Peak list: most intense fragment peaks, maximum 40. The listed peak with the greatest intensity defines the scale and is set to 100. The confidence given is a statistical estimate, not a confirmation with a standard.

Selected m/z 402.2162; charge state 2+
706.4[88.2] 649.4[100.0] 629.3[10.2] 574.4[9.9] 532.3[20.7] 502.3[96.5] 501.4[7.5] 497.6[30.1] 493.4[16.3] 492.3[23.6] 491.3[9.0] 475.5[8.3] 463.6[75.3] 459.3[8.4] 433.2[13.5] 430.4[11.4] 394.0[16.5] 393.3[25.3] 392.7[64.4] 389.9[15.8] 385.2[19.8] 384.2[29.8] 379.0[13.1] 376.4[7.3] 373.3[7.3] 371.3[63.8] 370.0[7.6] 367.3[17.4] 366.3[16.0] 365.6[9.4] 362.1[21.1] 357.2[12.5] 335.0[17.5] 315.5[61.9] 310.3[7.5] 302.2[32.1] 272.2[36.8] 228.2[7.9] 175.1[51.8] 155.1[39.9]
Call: PGFMVPR
Conf.: near certain, 99%
Formula: C37H58N10O8S; Monoisotopic mass: 802.4160 Da; Precursor mass error: +2.3 ppm; Bond coverage: 6 of 6; Order not shown by the fragments: none
Fragment assignments:
155.1: b2
175.1: y1
272.2: y2
302.2: b3
371.3: y3
392.7: precursor-H2O^2
433.2: b4
502.3: y4
532.3: b5
629.3: b6
649.4: y5
706.4: y6

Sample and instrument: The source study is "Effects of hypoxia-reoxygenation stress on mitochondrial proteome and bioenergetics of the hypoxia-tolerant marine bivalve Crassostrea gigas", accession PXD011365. The sample analysed here came from Magallana gigas. Recorded for this sample: material: gill mitochondria. Proteolysis: trypsin. Fragmented using CID. The fragment scans are low resolution (about ±0.5 m/z).